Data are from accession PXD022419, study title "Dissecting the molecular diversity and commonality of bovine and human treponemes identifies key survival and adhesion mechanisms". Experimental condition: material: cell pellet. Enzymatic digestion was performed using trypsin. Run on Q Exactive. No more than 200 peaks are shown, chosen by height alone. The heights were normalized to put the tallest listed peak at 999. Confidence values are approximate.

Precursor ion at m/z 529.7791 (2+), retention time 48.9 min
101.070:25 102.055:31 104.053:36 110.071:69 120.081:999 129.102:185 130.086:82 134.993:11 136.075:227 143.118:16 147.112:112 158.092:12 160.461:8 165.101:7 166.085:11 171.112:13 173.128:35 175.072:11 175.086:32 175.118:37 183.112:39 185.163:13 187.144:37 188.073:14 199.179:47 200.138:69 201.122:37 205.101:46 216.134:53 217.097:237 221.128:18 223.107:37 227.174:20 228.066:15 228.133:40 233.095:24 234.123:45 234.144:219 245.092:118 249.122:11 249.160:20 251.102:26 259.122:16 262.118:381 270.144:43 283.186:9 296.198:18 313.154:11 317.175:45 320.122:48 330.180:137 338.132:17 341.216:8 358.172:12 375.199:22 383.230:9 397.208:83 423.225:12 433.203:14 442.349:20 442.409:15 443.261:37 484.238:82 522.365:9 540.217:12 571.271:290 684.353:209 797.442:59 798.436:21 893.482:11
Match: FNIISSYSK (0.99)
Formula: C49H75N11O15 | Calculated mass: 1057.5444 Da | Mass error: -0.7 ppm | Backbone bonds with an ion: 7 of 8 | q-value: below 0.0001 | From protein: Methyl-accepting chemotaxis protein (HMPREF9195_02352, A0AA87TDW5) | Protein positions: 590-598 | Order not fixed by the main ion series: F1-N2
Assigned peaks:
- 147.112: y1
- 234.144: y2
- 397.208: y3
- 484.238: y4
- 571.271: y5
- 684.353: y6
- 797.442: y7
- 262.118: b2
- 375.199: b3
- 129.102: y1-18
- 130.086: y1-17
- 216.134: y2-18
- 245.092: b2-17
- 358.172: b3-17
- 234.123: a2
- 173.128: IS-28 internal
- 175.072: SS internal
- 183.112: IS-18 internal
- 199.179: II-28 internal
- 200.138: NI-28 internal
- 201.122: IS internal
- 223.107: SY-28 internal
- 227.174: II internal
- 228.133: NI internal
- 251.102: SY internal
- 320.122: SSY-18 internal
- 338.132: SSY internal
- 341.216: NII internal
- 120.081: F immonium
- 136.075: Y immonium